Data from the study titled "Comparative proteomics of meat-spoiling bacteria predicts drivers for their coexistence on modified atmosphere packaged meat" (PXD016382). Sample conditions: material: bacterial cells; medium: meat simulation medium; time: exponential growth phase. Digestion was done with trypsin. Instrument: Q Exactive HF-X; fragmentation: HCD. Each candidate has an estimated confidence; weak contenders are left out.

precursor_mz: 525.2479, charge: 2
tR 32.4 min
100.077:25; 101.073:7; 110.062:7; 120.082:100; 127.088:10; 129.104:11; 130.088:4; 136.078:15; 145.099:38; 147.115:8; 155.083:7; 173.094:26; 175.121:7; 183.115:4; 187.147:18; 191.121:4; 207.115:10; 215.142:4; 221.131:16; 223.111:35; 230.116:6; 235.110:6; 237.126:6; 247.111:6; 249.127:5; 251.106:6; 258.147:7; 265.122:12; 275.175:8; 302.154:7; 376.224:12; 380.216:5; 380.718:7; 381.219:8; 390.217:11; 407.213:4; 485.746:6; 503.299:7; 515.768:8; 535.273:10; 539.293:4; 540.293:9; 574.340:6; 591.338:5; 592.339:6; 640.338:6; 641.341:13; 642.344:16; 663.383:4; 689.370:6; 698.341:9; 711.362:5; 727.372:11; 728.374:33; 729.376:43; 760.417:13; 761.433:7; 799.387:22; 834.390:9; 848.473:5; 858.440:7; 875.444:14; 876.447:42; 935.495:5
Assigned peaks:
- 101.073: Q immonium
- 136.078: Y immonium
- 175.121: y1
- 223.111: a2
- 251.106: b2
- 407.213: y3
- 535.273: y4
- 698.341: y5
- 799.387: y6
Interpretation: SYTYQTMR
ID confidence: 0.90
Mods: none; Bond coverage: 5 of 7; Precursor neutral mass: 1048.481 Da